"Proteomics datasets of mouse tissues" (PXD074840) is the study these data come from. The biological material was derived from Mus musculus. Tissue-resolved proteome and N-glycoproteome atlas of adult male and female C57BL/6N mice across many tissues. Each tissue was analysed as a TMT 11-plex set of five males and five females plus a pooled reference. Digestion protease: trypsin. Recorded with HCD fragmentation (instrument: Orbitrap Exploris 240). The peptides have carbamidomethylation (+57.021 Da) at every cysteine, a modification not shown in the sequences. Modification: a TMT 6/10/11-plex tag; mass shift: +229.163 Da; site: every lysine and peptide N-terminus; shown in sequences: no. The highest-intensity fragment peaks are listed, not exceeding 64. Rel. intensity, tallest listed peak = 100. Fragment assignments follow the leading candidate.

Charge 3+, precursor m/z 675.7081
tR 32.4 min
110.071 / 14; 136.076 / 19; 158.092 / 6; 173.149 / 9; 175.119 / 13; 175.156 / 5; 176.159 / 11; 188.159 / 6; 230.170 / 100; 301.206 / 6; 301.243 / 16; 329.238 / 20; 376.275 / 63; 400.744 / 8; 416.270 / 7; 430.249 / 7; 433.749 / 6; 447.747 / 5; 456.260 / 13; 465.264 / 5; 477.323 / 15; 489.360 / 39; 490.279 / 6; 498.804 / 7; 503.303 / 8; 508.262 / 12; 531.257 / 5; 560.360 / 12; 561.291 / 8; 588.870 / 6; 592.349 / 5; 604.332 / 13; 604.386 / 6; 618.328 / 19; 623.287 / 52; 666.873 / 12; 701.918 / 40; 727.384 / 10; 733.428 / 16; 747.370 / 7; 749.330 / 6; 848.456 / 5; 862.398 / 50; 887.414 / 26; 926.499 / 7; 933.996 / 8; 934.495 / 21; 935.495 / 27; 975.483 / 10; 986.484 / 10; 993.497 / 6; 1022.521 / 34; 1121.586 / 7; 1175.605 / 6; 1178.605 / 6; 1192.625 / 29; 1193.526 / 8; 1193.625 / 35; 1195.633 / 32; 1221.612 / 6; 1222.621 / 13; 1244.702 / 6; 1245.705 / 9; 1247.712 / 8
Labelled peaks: 376.28 (y1), 477.32 (y2), 592.35 (y3), 588.87 (y6 2+), 701.92 (y8 2+), 508.26 (b2), 623.29 (b3), 136.08 (imm(Y)), 230.17 (intact tag)
Match: YDDPEVQKDTK, 99%
PTMs: only the fixed ones
Molecular formula: C81[13C]12H148N17[15N]3O29
Calculated mass: 2024.1035 Da
Precursor error: -0.5 ppm
Backbone bonds with an ion: 6 of 10
Source protein: Stress-70 protein, mitochondrial (Hspa9, P38647)
Taxon: Mus musculus
Observed mass: 2024.102 Da
Residues whose order the peaks leave open: Y1-D2, P4-E5, V6-K8